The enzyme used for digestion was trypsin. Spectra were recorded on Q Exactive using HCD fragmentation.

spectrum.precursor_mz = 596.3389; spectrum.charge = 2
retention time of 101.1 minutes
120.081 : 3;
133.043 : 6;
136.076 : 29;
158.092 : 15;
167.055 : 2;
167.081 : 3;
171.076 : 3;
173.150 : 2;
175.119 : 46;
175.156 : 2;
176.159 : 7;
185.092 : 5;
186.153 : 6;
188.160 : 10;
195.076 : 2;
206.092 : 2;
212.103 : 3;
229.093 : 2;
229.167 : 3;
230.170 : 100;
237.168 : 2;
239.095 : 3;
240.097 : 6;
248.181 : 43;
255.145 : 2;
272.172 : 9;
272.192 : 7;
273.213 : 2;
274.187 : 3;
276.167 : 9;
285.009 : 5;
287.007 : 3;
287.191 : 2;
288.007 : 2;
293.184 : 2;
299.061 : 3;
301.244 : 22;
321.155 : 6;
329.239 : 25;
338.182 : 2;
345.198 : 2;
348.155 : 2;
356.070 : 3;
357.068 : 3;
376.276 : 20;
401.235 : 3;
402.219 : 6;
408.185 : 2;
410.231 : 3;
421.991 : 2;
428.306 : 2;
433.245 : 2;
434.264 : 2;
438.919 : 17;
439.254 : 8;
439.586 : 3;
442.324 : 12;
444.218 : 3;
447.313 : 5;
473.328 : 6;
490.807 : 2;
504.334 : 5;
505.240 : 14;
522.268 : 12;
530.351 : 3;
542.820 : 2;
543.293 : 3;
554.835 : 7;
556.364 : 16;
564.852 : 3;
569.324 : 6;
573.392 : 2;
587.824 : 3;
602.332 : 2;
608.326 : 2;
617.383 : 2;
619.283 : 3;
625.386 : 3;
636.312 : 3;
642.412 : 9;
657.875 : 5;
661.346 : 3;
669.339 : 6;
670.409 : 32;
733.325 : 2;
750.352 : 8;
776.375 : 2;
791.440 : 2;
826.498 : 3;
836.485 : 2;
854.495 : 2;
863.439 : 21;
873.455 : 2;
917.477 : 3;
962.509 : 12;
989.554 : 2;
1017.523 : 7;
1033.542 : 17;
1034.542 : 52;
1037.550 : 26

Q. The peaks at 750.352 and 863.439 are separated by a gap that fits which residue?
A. A difference of 113.087 is observed; it matches leucine or isoleucine (L/I), residue mass 113.084.

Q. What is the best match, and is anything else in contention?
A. (+229.16)-VINNPSYR (99%)

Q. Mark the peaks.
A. 136.076 imm Y, 158.092 y1-NH3, 175.119 y1, 230.170 whole tag, 301.244 a1, 321.155 y2-NH3, 329.239 b1, 338.182 y2, 348.155 internal-PSY, 408.185 y3-NH3, 442.324 b2, 505.240 y4-NH3, 522.268 y4, 556.364 b3, 587.824 precursor-NH3 2+, 619.283 y5-NH3, 636.312 y5, 642.412 a4, 670.409 b4, 733.325 y6-NH3, 750.352 y6, 826.498 a6, 836.485 b6-H2O, 854.495 b6, 863.439 y7